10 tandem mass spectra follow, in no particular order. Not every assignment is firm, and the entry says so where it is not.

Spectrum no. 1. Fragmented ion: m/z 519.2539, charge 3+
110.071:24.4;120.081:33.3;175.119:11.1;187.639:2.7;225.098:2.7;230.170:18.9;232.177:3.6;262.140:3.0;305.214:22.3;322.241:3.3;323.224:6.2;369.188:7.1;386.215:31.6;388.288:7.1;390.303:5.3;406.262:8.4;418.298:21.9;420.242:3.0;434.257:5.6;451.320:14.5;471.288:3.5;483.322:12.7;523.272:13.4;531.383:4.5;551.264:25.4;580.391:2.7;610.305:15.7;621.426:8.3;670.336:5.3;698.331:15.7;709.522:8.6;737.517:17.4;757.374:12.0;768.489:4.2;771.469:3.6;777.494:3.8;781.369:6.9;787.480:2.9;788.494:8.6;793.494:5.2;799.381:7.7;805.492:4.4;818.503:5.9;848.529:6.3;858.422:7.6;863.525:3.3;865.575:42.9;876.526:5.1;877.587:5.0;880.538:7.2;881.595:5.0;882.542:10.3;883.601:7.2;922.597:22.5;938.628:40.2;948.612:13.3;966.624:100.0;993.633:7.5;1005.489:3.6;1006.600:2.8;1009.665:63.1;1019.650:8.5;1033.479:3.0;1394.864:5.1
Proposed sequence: [+304.2071]-PC[+45.9877]FTFSHPNR, 90%
Assignments: 120.081 [imm F], 386.215 [y3], 551.264 [b2], 110.071 [imm H], 305.214 [intact tag], 610.305 [y5], 698.331 [b3], 523.272 [y4], 757.374 [y6], 175.119 [y1], 799.381 [b4], 858.422 [y7], 369.188 [y3-17], 781.369 [b4-18], 670.336 [a3], 1005.489 [y8], 262.140 [y4^2+], 1033.479 [b6]

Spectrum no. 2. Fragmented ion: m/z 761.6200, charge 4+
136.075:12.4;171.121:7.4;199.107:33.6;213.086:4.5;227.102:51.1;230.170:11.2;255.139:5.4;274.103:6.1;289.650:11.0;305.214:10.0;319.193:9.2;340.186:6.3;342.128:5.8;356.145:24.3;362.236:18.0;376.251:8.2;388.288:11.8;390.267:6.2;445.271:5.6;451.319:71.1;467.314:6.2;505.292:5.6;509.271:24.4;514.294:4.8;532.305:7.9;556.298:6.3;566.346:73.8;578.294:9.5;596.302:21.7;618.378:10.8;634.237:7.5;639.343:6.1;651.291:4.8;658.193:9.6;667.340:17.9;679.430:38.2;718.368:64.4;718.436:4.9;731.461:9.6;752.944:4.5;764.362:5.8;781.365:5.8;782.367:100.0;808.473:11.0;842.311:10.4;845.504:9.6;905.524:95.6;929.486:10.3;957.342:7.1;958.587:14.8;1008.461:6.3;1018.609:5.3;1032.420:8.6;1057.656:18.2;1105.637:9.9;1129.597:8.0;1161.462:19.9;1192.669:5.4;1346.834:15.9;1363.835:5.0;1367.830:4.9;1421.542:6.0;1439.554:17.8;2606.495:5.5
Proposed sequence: [+304.2071]-GM[+15.9949]SADPEEYDLADLSSLPEIDK[+304.2071], carrying an aluminium ion in place of three protons (+23.958 Da) at an undetermined site, 90%
Assignments: 782.367 [b5], 905.524 [y5], 566.346 [y2], 451.319 [y1], 718.368 [b5-64], 227.102 [internal-PE], 679.430 [y3], 199.107 [internal-PE-28], 509.271 [b2], 596.302 [b3], 1161.462 [b8], 362.236 [b1], 667.340 [b4], 1439.554 [b10], 136.075 [imm Y], 808.473 [y4], 305.214 [intact tag], 1105.637 [y7], 658.193 [internal-PE[+23.9581]EYD], 578.294 [b3-18], 1032.420 [b7], 532.305 [b3-64], 340.186 [internal-LPE], 639.343 [a4], 274.103 [internal-SAD], 1421.542 [b10-18], 764.362 [b5-18], 445.271 [b2-64], 1192.669 [y8], 1018.609 [y6], 213.086 [internal-DP]

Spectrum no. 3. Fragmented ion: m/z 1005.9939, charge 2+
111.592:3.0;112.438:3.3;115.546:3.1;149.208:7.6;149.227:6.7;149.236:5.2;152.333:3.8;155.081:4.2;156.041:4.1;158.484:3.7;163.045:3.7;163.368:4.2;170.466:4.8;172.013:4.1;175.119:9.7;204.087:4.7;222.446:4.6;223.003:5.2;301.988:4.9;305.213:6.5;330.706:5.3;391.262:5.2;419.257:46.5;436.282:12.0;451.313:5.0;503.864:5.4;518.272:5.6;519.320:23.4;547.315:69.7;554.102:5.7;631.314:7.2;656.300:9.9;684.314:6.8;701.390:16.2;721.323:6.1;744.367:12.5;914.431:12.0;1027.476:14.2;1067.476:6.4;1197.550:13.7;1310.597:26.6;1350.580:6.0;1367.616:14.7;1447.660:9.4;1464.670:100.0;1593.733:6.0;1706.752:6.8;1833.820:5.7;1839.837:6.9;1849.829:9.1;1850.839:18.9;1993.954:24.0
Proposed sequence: [+304.2071]-NQPGP[+15.9949]P[+15.9949]GP[+15.9949]P[+15.9949]GP[+15.9949]P[+15.9949]GSAGAR, 75%
Assignments: 1464.670 [y16], 547.315 [b2], 419.257 [b1], 1310.597 [y14], 519.320 [a2], 701.390 [b4], 1367.616 [y15], 1027.476 [y11], 1197.550 [y13], 744.367 [y8], 914.431 [y10], 175.119 [y1], 631.314 [y7], 684.314 [y15^2+], 305.213 [intact tag], 1067.476 [y12-17], 1350.580 [y15-17], 518.272 [y6], 391.262 [a1], 155.081 [internal-PG]

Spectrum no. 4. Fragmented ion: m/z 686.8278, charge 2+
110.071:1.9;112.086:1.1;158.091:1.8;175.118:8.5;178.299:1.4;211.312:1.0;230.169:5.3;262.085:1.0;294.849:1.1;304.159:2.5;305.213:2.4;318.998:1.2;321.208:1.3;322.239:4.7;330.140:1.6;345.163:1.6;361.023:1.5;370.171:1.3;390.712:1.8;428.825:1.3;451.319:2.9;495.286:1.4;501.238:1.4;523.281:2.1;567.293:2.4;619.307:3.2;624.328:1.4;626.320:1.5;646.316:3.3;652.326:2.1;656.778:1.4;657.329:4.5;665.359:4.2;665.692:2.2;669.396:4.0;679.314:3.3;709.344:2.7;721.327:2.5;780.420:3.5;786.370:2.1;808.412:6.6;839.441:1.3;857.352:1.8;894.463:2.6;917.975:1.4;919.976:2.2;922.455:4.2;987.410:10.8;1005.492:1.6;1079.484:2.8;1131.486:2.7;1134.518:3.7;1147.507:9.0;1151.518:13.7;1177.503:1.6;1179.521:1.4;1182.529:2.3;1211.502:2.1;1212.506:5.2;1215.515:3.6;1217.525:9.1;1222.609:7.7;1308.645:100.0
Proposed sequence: [+304.2071]-W[+31.9898]EGVNM[+15.9949]ER, 40%
Assignments: 175.118 [y1], 808.412 [b4], 657.329 [y6-64], 922.455 [b5], 780.420 [a4], 709.344 [b3], 894.463 [a5], 721.327 [y6], 304.159 [y2], 305.213 [intact tag], 523.281 [b1], 652.326 [b2], 786.370 [y7-64], 158.091 [y1-17], 1005.492 [b6-64], 501.238 [y4-64], 495.286 [a1], 624.328 [a2], 112.086 [imm R-17]

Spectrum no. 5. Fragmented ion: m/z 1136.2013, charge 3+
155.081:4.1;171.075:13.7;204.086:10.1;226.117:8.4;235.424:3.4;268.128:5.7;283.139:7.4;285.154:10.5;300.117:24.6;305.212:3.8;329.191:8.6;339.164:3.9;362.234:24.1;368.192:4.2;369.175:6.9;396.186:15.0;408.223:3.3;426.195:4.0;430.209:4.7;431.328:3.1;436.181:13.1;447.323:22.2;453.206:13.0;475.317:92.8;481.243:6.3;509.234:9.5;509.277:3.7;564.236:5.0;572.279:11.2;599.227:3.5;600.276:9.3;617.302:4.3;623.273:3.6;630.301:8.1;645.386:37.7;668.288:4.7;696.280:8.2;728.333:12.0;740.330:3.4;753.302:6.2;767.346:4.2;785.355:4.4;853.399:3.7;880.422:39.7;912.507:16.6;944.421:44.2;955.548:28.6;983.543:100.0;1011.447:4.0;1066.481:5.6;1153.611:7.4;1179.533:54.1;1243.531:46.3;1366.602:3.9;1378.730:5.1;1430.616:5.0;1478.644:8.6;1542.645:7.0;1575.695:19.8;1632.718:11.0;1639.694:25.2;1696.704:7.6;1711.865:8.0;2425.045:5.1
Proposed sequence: [+304.2071]-GLP[+15.9949]GPP[+15.9949]GAP[+15.9949]GPQGFQGPP[+15.9949]GEP[+15.9949]GEP[+15.9949]GGSGPM[+15.9949]GPR, 35%
Assignments: 983.543 [b8], 475.317 [b2], 1179.533 [y13-64], 1243.531 [y13], 944.421 [y10], 880.422 [y10-64], 645.386 [b4], 955.548 [a8], 1639.694 [y17], 300.117 [internal-P[+15.9949]GE], 362.234 [b1], 447.323 [a2], 1575.695 [y17-64], 912.507 [b7], 396.186 [internal-P[+15.9949]GPQ], 171.075 [internal-P[+15.9949]G], 453.206 [internal-P[+15.9949]GPQG], 1632.718 [y18-64], 509.234 [internal-P[+15.9949]GPP[+15.9949]GA], 600.276 [internal-P[+15.9949]GPQGF], 1478.644 [y16-64], 329.191 [y3], 226.117 [internal-PQ], 630.301 [y6], 1696.704 [y18], 1153.611 [b10], 283.139 [internal-GPQ], 1542.645 [y16], 268.128 [internal-P[+15.9949]GP], 1066.481 [y12-64], 1378.730 [b12], 430.209 [internal-PQGF], 155.081 [internal-GP], 339.164 [internal-PP[+15.9949]GA], 305.212 [intact tag], 509.277 [y5-64], 599.227 [internal-P[+15.9949]GEP[+15.9949]GE]

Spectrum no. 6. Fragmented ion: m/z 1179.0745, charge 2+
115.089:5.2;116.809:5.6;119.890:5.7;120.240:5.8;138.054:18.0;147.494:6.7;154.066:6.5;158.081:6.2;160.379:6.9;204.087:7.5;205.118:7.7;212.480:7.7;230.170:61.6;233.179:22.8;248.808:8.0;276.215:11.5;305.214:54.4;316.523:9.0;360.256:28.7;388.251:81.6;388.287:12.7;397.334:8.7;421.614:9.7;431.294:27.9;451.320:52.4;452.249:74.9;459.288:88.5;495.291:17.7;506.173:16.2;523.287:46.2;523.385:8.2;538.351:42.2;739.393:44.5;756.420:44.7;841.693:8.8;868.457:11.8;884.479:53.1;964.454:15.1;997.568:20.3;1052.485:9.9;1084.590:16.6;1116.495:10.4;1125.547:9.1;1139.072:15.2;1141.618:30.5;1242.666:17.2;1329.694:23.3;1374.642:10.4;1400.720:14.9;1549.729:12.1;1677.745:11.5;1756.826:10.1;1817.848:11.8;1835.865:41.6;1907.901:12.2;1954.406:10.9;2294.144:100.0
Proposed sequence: [+304.2071]-M[+15.9949]APSTC[+45.9877]ASTGSLQW[+31.9898]SK[+304.2071], 40%
Assignments: 459.288 [b2-64], 452.249 [b1], 305.214 [intact tag], 884.479 [y4], 451.320 [y1], 523.287 [b2], 756.420 [y3], 739.393 [y3-17], 538.351 [y2], 1141.618 [y7], 1329.694 [y9], 997.568 [y5], 495.291 [a2], 1242.666 [y8], 1084.590 [y6], 506.173 [internal-PSTC[+45.9877]A], 964.454 [b7-64], 1400.720 [y10], 1549.729 [y11], 1817.848 [y14-17]

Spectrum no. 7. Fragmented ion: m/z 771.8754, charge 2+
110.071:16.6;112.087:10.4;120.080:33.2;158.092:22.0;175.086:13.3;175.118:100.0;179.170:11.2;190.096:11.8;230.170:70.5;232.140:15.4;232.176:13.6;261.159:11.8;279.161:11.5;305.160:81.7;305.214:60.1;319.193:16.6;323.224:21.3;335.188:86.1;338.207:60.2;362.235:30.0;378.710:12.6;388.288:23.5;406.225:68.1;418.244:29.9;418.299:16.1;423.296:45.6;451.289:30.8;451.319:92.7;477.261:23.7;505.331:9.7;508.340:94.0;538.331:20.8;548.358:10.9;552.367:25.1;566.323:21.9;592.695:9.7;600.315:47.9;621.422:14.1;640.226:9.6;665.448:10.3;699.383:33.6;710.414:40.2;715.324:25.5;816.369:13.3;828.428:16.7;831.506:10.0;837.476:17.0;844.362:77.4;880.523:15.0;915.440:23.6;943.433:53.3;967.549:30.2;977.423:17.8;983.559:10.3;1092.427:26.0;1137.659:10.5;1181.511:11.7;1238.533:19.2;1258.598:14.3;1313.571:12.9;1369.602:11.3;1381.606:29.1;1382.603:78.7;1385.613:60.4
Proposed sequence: [+304.2071]-GGFC[+45.9877]EVC[+45.9877]K[+304.2071], 85%
Assignments: 451.319 [y1], 844.362 [b5], 305.214 [intact tag], 943.433 [b6], 600.315 [y2], 699.383 [y3], 120.080 [imm F], 362.235 [b1], 1092.427 [b7], 715.324 [b4], 915.440 [a6], 566.323 [b3], 538.331 [a3], 977.423 [y5], 828.428 [y4], 816.369 [a5], 1181.511 [y7]

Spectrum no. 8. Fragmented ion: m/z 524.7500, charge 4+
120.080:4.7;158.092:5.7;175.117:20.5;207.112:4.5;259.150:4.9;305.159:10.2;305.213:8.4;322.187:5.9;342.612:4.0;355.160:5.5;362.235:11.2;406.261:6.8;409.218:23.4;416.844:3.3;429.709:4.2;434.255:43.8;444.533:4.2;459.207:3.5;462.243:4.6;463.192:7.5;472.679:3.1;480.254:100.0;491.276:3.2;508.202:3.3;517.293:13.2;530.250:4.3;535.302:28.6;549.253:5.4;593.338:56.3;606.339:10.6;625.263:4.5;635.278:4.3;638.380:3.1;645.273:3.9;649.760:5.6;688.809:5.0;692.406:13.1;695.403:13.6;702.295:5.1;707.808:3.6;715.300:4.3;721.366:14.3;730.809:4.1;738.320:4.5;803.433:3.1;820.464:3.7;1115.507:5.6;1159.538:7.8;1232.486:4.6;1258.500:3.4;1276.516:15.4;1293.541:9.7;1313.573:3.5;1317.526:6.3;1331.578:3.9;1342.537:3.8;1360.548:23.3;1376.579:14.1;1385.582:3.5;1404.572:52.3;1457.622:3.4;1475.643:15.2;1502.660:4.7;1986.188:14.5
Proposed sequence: [+304.2071]-ETADTDTAEQVIASFR plus a calcium ion in place of two protons (+37.947 Da), site not determined, 90%
Assignments: 480.254 [y4], 593.338 [y5], 1404.572 [b10], 434.255 [b1], 535.302 [b2], 409.218 [y3], 175.117 [y1], 1276.516 [b9], 721.366 [b4], 1376.579 [a10], 517.293 [b2-18], 692.406 [y6], 606.339 [b3], 305.159 [y2-17], 305.213 [intact tag], 1159.538 [y10], 406.261 [a1], 322.187 [y2], 158.092 [y1-17], 120.080 [imm F], 462.243 [y4-18], 820.464 [y7], 1258.500 [b9-18], 508.202 [internal-E[+37.9469]QVI], 803.433 [y7-17]

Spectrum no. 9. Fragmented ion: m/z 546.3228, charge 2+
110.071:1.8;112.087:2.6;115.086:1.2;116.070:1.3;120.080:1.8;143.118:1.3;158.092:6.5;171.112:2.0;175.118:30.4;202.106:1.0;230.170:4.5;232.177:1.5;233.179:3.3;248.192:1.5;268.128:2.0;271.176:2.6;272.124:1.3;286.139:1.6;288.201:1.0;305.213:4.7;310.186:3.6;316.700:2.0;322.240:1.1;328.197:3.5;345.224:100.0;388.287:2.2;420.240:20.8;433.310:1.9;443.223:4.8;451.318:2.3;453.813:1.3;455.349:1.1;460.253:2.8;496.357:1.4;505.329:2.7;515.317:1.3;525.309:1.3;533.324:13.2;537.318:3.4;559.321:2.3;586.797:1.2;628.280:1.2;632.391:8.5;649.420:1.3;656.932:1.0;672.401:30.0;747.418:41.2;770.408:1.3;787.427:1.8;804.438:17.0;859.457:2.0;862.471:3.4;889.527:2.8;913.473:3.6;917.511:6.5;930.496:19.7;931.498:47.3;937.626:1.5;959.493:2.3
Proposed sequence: [+304.2071]-DIVN[+0.9840]GLR, 99%
Assignments: 345.224 [y3], 747.418 [b4], 175.118 [y1], 672.401 [y6], 420.240 [b1], 804.438 [b5], 533.324 [b2], 632.391 [b3], 158.092 [y1-17], 443.223 [y4-17], 305.213 [intact tag], 328.197 [y3-17], 537.318 [parent-18^2+], 460.253 [y4], 505.329 [a2], 112.087 [imm R-17], 271.176 [y2-17], 559.321 [y5], 171.112 [internal-GL], 286.139 [internal-N[+0.9840]GL], 515.317 [b2-18], 272.124 [internal-VN[+0.9840]G], 143.118 [internal-GL-28], 288.201 [y2]

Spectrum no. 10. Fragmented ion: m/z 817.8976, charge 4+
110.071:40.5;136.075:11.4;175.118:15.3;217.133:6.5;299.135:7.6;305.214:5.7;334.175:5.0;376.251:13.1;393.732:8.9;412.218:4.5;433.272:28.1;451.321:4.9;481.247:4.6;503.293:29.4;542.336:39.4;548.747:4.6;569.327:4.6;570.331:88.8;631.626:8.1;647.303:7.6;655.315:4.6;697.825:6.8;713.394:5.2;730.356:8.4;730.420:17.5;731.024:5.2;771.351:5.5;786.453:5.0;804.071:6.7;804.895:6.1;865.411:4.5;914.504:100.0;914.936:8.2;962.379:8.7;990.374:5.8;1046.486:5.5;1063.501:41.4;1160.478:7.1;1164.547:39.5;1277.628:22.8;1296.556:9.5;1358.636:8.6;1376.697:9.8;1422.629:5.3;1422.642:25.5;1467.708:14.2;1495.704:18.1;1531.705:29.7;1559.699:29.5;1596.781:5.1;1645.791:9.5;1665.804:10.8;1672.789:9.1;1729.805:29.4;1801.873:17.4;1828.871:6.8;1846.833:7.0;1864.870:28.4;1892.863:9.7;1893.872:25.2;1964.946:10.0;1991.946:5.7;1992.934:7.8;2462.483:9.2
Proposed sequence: [+304.2071]-AGHPFM[+15.9949]W[+31.9898]NEHLGYVLTC[+45.9877]PSNLGTGLR, 35% / [+304.2071]-AGHP[+15.9949]FMW[+31.9898]NEHLGYVLTC[+45.9877]PSNLGTGLR, 5%
The doubt is over which residue is modified.
Assignments for the first candidate: 914.504 [y9], 570.331 [b3], 1063.501 [y10], 110.071 [imm H], 1164.547 [y11], 542.336 [a3], 1531.705 [a10], 1559.699 [b10], 1729.805 [b12], 503.293 [y5], 1864.870 [a13], 433.272 [b2], 1422.642 [b9], 1277.628 [y12], 1495.704 [b10-64], 730.420 [y7], 175.118 [y1], 376.251 [b1], 136.075 [imm Y], 1665.804 [b12-64], 1376.697 [y13], 1892.863 [b13], 1672.789 [b11], 1358.636 [b9-64], 631.626 [b13^3+], 1992.934 [b14 isotope], 299.135 [internal-PSN], 647.303 [b8^2+], 1828.871 [b13-64], 305.214 [intact tag], 1991.946 [b14], 771.351 [b10-18^2+], 713.394 [y7-17], 1596.781 [y15], 334.175 [internal-LGY], 481.247 [b6^2+], 412.218 [internal-PSNL], 865.411 [b12^2+]

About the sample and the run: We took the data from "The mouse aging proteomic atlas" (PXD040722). Sampled organism(s): Mus musculus. Enzyme used for proteolysis: trypsin. The measurements were made on Orbitrap Fusion Lumos.